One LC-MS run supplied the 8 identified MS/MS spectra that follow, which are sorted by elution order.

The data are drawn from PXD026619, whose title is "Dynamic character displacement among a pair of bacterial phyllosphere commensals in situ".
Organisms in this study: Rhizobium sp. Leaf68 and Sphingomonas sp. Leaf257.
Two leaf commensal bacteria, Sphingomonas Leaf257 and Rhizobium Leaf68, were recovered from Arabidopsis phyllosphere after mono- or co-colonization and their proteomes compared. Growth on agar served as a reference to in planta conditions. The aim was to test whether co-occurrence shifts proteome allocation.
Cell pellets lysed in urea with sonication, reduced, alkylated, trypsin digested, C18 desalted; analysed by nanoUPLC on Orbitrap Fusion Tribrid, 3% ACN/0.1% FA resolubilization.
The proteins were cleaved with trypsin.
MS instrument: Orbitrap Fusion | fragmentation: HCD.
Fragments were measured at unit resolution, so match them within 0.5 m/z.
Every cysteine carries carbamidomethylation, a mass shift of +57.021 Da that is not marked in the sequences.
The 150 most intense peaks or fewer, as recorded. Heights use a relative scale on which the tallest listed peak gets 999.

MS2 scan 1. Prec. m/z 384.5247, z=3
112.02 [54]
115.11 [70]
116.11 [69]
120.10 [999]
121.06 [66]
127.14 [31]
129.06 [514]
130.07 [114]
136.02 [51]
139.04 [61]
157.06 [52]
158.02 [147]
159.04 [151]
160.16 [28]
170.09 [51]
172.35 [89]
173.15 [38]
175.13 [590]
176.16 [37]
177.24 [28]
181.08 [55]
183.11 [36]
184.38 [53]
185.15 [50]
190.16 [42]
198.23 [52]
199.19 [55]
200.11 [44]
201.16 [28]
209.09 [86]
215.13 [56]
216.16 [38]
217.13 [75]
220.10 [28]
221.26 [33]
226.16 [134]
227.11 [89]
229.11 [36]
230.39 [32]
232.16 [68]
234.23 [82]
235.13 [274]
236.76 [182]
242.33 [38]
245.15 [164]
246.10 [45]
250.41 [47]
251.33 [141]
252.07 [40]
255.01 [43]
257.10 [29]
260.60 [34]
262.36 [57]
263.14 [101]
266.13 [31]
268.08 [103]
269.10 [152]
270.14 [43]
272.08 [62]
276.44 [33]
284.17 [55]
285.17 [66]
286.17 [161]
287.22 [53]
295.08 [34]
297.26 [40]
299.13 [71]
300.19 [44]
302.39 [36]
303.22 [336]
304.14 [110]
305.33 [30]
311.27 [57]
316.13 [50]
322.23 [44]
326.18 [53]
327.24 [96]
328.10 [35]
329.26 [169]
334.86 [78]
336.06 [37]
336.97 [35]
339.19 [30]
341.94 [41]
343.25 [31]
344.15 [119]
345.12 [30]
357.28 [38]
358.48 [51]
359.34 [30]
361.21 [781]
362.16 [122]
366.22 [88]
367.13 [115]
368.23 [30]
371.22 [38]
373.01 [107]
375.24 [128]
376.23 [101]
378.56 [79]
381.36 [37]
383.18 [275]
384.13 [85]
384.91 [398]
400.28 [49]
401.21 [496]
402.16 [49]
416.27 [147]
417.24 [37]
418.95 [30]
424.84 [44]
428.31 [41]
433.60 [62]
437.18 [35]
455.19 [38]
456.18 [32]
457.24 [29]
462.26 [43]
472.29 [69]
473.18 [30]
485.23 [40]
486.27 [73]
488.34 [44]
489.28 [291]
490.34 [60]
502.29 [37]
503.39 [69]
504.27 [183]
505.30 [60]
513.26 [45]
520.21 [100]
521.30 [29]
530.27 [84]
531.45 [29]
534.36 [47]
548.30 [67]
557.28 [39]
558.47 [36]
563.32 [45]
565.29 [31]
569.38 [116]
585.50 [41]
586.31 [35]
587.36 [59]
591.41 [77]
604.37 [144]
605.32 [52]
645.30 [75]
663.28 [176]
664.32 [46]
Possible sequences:
* ERDFDKWR (confidence 0.99)
Mass error: +0.3 ppm
Fragment assignments: imm(F) (120.10), imm(W) (159.04), y1 (175.13), b2-NH3 (269.10), b2 (286.17), y2-NH3 (344.15), y2 (361.21), y2 13C (362.16), b3 (401.21), b3 13C (402.16), y3 (489.28), y3 13C (490.34), b4-H2O (530.27), b4-H2O 13C (531.45), b4 (548.30), y4 (604.37), y4 13C (605.32), b5 (663.28), b5 13C (664.32)

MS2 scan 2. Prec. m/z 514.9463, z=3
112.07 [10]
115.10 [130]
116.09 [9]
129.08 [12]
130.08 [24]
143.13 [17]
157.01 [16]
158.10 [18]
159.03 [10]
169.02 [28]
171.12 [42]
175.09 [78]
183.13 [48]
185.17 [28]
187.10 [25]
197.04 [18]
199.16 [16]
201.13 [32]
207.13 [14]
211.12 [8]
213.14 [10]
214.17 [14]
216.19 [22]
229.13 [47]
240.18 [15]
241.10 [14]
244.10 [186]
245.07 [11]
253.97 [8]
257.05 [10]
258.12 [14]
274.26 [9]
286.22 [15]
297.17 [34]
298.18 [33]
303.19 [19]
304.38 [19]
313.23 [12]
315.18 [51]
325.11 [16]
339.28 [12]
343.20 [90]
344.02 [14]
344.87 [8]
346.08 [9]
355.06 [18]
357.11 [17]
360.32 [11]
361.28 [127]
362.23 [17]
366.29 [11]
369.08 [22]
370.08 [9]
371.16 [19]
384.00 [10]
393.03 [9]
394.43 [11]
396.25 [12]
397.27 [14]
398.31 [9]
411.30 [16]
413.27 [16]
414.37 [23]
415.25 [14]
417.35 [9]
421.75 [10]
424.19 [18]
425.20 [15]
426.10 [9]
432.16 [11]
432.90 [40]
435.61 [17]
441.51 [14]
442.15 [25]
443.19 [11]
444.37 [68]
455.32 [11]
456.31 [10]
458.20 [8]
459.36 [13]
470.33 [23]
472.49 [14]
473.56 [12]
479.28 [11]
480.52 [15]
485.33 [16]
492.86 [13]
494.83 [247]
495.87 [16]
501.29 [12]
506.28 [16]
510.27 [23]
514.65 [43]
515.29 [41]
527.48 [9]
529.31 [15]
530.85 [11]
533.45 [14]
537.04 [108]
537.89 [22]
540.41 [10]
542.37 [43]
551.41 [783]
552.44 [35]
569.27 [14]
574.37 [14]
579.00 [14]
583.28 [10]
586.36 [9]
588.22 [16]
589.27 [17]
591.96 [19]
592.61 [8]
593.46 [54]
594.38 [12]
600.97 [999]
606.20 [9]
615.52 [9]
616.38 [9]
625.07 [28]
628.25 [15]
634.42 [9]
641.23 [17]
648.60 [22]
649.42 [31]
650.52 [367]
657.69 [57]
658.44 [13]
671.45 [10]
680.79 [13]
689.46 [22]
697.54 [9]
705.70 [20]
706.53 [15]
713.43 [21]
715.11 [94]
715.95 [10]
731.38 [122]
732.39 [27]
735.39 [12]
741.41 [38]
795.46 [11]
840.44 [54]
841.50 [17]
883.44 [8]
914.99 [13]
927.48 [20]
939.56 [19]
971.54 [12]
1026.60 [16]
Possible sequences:
* GGEVVLTRPTGDSVR (confidence 0.99)
Mass error: +0.6 ppm
Fragment assignments: b2 (115.10), y1 (175.09), a3 (216.19), b3 (244.10), a4 (315.18), b4 (343.20), y3 (361.28), y3 13C (362.23), b5 (442.15), y8++ (444.37), y9++ (494.83), y10-H2O++ (542.37), y10++ (551.41), y11++ (600.97), y12++ (650.52), y7-H2O (713.43), y13++ (715.11), y7 (731.38), y7 13C (732.39)

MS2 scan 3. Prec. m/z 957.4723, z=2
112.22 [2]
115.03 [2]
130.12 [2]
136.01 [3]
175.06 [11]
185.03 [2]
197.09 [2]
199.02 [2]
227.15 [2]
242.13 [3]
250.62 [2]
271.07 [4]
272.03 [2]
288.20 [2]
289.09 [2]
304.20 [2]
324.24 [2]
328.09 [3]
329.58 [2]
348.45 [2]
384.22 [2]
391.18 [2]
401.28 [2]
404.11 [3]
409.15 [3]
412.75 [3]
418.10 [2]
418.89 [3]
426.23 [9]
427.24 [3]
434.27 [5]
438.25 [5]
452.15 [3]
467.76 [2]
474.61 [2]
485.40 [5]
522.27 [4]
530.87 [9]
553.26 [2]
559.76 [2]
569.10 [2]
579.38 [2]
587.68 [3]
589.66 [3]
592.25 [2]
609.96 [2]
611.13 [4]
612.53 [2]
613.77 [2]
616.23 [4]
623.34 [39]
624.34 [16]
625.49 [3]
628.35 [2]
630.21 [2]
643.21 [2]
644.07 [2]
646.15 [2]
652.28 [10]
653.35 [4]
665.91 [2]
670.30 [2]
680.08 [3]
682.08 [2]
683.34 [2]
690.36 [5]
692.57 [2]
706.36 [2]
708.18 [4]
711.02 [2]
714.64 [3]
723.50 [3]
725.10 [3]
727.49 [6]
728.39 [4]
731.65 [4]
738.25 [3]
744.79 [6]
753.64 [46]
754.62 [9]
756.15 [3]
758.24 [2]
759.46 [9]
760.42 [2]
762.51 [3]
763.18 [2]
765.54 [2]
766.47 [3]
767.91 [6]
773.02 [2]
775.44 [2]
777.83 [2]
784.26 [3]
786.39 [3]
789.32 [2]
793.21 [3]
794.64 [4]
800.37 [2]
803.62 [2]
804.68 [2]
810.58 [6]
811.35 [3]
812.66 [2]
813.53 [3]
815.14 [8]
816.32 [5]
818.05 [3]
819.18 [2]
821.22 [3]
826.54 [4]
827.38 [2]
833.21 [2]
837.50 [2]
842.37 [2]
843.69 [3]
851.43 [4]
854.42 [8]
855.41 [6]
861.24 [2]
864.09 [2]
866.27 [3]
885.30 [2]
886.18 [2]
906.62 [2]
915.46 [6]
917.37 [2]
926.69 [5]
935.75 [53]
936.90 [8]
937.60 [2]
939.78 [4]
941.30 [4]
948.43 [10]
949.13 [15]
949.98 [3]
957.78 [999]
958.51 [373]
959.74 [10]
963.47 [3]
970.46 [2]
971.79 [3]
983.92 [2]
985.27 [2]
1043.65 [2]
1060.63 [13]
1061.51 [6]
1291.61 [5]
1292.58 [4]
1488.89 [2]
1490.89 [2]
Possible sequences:
* [-17.0265]-QTGRPETTPPQDTAYLR (confidence 0.99)
Mass error: +1.1 ppm
Fragment assignments: imm(Y) (136.01), y1 (175.06), a2 (185.03), a3 (242.13), y2 (288.20), b4-NH3 (409.15), b4 (426.23), b4 13C (427.24), y3-NH3 (434.27), y4 (522.27), y9++ (530.87), y5 (623.34), y5 13C (624.34), b6 (652.28), b6 13C (653.35), y13++ (744.79), b8 (854.42), prec-H2O++ (948.43), y8 (963.47), y9 (1060.63), y9 13C (1061.51), b12 (1291.61), b12 13C (1292.58)

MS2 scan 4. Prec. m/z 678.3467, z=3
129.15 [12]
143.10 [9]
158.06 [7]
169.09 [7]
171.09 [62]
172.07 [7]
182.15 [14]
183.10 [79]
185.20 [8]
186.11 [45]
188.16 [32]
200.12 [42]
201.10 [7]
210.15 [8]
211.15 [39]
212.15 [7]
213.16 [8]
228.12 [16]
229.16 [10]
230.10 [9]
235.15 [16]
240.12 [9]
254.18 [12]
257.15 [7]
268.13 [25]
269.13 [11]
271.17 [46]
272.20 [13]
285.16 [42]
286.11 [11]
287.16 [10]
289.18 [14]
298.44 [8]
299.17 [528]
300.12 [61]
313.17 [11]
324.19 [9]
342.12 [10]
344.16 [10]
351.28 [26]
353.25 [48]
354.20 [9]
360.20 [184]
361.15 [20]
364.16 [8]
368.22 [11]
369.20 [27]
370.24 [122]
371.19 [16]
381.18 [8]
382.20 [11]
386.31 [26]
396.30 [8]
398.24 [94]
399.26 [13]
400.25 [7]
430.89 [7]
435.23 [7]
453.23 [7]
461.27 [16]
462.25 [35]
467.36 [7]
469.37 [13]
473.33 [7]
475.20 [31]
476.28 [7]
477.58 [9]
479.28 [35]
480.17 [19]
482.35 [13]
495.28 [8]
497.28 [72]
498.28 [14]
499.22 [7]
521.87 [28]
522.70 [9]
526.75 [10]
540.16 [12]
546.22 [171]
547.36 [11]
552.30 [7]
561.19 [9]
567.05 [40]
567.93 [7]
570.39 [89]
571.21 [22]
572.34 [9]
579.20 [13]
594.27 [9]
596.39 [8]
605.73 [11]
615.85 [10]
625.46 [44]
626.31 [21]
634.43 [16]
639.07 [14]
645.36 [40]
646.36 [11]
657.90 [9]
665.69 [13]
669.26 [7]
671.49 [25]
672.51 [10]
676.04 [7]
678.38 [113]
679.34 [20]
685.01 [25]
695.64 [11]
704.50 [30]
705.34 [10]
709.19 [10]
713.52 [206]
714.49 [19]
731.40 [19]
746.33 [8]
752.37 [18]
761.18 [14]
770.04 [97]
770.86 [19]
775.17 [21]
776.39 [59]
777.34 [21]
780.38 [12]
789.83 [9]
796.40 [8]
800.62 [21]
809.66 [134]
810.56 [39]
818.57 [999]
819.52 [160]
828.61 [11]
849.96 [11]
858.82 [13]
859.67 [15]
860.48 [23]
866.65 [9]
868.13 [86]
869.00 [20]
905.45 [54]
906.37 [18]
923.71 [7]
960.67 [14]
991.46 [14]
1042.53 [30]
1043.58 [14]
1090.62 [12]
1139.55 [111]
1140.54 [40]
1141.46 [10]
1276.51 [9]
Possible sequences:
* LGQVPLGTQPHEMVADAGGR (confidence 0.99)
Mass error: +1.1 ppm
Fragment assignments: b2 (171.09), b3 (299.17), y4 (360.20), y4 13C (361.15), a4 (370.24), b4 (398.24), b4 13C (399.26), y5 (475.20), y5 13C (476.28), y10++ (521.87), y6 (546.22), y6 13C (547.36), y11++ (570.39), y7 (645.36), y7 13C (646.36), y13++ (685.01), y14++ (713.52), y15++ (770.04), y8 (776.39), y8 13C (777.34), y16-H2O++ (809.66), y16++ (818.57), y17++ (868.13), y9 (905.45), y9 13C (906.37), y10 (1042.53), y10 13C (1043.58), y11 (1139.55), y11 13C (1140.54)

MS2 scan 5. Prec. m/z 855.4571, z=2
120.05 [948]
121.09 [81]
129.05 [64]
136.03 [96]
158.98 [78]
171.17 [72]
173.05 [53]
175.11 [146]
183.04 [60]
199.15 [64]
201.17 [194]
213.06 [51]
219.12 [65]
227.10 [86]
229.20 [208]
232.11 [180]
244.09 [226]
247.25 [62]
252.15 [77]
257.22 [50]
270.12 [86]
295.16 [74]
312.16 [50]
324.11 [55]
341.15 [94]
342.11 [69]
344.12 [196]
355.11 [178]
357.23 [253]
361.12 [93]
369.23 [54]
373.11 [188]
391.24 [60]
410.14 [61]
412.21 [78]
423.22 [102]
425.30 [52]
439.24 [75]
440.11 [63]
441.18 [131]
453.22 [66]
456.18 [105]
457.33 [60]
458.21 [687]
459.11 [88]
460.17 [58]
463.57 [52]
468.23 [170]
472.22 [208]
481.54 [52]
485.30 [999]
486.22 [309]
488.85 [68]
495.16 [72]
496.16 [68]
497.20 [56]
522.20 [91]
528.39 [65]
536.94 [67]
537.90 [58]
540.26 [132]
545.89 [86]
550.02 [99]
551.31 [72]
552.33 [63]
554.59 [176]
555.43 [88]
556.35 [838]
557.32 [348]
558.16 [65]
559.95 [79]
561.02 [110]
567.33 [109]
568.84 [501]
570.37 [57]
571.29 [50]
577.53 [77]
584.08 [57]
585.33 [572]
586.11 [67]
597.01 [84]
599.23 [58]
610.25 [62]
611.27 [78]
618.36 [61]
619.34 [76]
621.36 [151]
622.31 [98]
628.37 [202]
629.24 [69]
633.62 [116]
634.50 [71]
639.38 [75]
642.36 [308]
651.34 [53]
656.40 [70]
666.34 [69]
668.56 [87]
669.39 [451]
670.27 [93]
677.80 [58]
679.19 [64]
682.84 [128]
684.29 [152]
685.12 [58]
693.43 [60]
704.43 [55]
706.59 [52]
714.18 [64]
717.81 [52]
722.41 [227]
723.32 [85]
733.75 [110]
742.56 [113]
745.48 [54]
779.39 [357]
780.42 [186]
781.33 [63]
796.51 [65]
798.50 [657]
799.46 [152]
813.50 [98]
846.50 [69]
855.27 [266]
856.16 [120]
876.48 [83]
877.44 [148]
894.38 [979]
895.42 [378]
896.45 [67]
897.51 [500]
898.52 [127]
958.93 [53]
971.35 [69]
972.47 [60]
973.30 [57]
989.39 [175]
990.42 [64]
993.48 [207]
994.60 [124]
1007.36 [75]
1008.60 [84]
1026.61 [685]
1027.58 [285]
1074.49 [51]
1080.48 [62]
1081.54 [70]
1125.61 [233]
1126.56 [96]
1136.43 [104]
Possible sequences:
* VEDQLVEVEIAPNVR (confidence 0.99)
Mass error: +0.0 ppm
Fragment assignments: y1 (175.11), a2 (201.17), b2 (229.20), y2-NH3 (257.22), b3 (344.12), y4-NH3 (468.23), b4 (472.22), y4 (485.30), y4 13C (486.22), y5 (556.35), y5 13C (557.32), b5-H2O (567.33), b5 (585.33), a6 (656.40), b6-H2O (666.34), y6 (669.39), y6 13C (670.27), b6 (684.29), b6 13C (685.12), y7 (798.50), y7 13C (799.46), b7 (813.50), y8 (897.51), y8 13C (898.52), y9-H2O (1008.60), y9 (1026.61), y9 13C (1027.58), y10 (1125.61), y10 13C (1126.56)

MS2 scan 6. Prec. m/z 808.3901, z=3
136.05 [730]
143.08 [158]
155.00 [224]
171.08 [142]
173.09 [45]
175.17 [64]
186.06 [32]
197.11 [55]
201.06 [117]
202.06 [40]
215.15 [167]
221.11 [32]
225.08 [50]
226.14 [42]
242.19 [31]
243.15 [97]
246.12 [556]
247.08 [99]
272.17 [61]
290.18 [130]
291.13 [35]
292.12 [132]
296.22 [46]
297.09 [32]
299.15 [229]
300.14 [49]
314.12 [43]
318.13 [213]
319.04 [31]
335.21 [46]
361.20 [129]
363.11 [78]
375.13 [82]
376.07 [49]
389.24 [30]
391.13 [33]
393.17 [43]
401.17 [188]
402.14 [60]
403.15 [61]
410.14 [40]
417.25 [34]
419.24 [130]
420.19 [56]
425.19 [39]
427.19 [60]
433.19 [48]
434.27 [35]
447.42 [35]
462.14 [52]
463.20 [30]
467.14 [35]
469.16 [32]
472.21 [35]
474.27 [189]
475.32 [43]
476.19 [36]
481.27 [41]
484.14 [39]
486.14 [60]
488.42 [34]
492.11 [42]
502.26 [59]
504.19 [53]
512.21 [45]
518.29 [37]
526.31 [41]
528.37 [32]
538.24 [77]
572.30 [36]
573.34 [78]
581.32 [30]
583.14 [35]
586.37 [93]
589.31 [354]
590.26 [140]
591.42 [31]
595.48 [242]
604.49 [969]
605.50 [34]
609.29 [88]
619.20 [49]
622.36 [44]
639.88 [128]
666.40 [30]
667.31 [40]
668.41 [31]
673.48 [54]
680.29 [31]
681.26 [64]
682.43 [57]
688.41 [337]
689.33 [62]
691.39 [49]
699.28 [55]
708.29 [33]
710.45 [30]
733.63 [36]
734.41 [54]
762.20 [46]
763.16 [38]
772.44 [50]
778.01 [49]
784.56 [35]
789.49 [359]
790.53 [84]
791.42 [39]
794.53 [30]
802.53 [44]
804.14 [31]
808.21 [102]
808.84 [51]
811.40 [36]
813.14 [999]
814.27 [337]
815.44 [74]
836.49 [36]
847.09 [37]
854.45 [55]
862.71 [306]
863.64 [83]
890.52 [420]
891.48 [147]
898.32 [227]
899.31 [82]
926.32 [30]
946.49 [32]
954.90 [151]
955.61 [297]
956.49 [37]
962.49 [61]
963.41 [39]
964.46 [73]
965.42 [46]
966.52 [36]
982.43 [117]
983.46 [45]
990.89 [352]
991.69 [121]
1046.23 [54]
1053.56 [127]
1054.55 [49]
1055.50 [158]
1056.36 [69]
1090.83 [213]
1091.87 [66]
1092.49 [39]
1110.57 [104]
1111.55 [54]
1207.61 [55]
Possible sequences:
* GIQYQTYGAYAPGYTTVDLDAR (confidence 0.99)
Mass error: +1.8 ppm
Fragment assignments: imm(Y) (136.05), a2 (143.08), b2 (171.08), y1 (175.17), y2 (246.12), b3 (299.15), y3 (361.20), y4 (474.27), y4 13C (475.32), y5 (589.31), y11-H2O++ (595.48), y11++ (604.49), y12++ (639.88), y6 (688.41), y6 13C (689.33), b6 (691.39), y7 (789.49), y7 13C (790.53), b7 (854.45), y8 (890.52), y8 13C (891.48), b9-H2O (964.46), b9 (982.43), b9 13C (983.46), y9 (1053.56), y9 13C (1054.55), y10 (1110.57), y10 13C (1111.55), y11 (1207.61)

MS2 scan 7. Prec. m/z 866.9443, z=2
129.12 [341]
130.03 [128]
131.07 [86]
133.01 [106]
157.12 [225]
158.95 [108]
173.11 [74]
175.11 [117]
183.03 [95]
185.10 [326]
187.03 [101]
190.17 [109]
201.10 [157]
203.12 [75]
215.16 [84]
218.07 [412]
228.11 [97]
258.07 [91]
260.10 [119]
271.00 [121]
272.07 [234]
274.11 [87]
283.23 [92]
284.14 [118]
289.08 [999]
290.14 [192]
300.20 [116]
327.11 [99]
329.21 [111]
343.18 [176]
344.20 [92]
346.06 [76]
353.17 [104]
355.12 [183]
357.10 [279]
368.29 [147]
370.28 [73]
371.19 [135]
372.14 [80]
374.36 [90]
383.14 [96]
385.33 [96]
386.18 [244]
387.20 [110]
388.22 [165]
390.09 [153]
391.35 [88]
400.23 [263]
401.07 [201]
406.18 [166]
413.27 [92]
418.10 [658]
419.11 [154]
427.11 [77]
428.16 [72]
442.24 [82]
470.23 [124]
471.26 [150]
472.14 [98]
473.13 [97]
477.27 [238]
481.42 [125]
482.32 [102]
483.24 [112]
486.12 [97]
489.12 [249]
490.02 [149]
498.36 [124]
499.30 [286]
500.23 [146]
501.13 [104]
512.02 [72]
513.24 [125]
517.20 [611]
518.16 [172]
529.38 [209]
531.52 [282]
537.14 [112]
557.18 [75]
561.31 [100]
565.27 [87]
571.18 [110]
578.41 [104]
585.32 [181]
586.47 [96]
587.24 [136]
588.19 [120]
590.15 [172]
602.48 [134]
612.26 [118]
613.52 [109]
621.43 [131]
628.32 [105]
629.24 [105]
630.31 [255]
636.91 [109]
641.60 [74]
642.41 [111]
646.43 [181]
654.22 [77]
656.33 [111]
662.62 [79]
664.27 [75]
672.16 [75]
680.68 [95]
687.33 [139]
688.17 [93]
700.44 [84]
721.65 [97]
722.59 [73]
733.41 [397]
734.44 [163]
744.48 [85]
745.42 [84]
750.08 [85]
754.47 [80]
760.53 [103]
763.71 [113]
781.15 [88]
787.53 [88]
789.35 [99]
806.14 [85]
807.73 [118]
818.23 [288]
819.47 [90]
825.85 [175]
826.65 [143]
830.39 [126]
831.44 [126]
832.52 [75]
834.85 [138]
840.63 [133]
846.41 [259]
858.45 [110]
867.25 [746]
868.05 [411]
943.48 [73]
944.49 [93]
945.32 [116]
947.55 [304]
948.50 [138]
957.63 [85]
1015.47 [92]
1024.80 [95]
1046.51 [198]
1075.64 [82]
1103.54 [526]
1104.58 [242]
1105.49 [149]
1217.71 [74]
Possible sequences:
* CGAEVLGVTLSEEQLK (confidence 0.99)
Mass error: +1.6 ppm
Fragment assignments: y1-H2O (129.12), a1 (133.01), b2 (218.07), y2 (260.10), b3-H2O (271.00), b3 (289.08), y3-H2O (370.28), y3-NH3 (371.19), y3 (388.22), a4 (390.09), b4 (418.10), b4 13C (419.11), y4-H2O or b5-H2O (499.30), b5 or y4 (517.20), b6-H2O (612.26), y5-H2O (628.32), b6 (630.31), y5 (646.43), b7 (687.33), y6 (733.41), y6 13C (734.44), y7 (846.41), y8 (947.55), y8 13C (948.50), y9 (1046.51), y10 (1103.54), y10 13C (1104.58)

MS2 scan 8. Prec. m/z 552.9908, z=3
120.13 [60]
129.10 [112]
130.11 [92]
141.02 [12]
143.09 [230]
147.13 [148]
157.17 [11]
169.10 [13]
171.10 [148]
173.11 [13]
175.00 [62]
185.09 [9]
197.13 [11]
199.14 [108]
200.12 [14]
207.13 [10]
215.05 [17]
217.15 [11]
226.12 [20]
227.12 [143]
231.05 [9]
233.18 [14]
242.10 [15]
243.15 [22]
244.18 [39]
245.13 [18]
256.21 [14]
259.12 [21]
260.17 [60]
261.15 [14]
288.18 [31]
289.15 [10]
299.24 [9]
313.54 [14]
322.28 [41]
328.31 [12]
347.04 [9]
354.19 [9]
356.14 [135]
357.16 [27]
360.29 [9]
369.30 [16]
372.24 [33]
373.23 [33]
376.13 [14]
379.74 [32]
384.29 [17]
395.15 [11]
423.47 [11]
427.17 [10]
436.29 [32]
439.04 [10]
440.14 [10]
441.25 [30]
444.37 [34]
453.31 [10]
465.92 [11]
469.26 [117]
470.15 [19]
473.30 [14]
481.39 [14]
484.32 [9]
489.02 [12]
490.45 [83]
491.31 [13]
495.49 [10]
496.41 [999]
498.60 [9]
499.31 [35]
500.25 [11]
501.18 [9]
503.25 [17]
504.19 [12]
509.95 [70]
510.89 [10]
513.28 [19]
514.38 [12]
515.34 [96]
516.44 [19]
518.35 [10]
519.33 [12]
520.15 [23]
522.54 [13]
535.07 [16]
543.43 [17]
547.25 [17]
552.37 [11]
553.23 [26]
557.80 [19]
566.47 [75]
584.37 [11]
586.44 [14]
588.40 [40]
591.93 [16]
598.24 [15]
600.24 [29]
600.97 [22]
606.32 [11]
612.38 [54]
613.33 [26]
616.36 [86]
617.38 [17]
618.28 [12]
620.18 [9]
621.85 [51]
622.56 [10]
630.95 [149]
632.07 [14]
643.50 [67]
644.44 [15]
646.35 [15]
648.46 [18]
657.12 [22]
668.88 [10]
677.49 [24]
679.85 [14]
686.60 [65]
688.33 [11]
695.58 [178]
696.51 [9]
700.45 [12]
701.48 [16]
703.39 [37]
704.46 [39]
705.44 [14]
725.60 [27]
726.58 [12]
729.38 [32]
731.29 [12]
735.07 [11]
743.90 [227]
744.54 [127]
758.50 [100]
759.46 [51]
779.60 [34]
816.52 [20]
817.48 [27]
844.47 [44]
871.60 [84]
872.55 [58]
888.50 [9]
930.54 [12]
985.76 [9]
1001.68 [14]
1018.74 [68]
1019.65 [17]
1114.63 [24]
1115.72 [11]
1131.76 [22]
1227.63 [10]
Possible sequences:
* VAPEELFLDKAALLK (confidence 0.99)
Mass error: +0.5 ppm
Fragment assignments: imm(F) (120.13), y1-H2O (129.10), a2 (143.09), y1 (147.13), b2 (171.10), b4++ (199.14), y2-NH3 (243.15), y2 (260.17), y6++ (322.28), y3 (373.23), y7++ (379.74), y8++ (436.29), b8-H2O++ (441.25), y4 (444.37), y13+++ (496.41), y9++ (509.95), y5 (515.34), y5 13C (516.44), y10++ (566.47), y11++ (630.95), y6 (643.50), y6 13C (644.44), y12++ (695.58), y13++ (743.90), y7 (758.50), y7 13C (759.46), y14++ (779.60), y8 (871.60), y8 13C (872.55), y9 (1018.74), y9 13C (1019.65), y10 (1131.76)